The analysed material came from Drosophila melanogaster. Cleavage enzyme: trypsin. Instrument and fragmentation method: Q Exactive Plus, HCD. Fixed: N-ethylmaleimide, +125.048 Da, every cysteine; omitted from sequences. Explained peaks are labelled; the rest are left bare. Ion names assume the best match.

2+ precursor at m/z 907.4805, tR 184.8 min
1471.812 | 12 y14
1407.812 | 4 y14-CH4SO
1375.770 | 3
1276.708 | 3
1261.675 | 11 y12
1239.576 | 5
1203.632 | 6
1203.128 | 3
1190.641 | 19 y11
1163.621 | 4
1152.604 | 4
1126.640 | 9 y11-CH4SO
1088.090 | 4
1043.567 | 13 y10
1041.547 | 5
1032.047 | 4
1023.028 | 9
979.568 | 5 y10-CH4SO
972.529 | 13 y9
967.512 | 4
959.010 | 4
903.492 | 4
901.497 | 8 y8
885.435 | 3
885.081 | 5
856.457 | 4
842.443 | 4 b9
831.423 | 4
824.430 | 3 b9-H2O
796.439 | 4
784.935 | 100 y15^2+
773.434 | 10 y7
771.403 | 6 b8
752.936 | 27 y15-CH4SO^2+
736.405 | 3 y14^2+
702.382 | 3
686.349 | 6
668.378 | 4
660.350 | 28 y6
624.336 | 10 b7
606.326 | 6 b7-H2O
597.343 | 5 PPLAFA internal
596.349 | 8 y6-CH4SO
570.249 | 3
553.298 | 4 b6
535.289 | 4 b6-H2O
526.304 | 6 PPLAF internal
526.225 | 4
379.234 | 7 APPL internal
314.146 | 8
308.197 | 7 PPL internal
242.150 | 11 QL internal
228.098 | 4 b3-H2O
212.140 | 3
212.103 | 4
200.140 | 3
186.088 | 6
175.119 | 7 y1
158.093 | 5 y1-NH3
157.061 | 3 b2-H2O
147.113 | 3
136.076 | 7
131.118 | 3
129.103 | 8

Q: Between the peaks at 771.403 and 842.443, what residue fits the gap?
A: The spacing of 71.040 matches alanine (A), whose residue mass is 71.037.

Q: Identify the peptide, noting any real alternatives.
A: SSAPPLAFAAQLPAGM[+15.9949]LR
Reliability: very likely, 90%

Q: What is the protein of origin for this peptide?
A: Mitogen-activated protein kinase kinase kinase 4 (Mekk1, Q95YH7), residues 274 to 291.

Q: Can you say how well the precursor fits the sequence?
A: Calc. m/z 907.4851, error -5.1 ppm.

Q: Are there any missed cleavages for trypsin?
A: No, none.